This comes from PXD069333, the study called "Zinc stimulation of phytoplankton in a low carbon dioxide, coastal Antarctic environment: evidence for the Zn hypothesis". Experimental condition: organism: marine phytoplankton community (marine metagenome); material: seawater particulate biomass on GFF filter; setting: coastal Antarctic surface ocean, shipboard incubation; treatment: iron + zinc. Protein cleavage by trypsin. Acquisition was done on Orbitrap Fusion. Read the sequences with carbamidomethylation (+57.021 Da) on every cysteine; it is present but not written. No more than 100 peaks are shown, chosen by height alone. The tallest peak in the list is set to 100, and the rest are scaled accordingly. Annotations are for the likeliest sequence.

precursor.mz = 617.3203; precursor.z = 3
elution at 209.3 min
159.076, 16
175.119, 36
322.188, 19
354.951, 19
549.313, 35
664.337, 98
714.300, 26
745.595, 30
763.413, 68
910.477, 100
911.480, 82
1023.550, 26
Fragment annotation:
175.119  y1
322.188  y2
549.313  y4
664.337  y5
763.413  y6
910.477  y7
1023.550  y8
714.300  b7
159.076  a2
911.480  y7 M+1
Putative IDs:
1) DAQGQDVLLFVDNIFR, probability 99%
Calculated mass: 1848.9370 Da
Precursor mass error: +1.1 ppm
Matched intensity: 91%
Cleavages seen: 8 of 15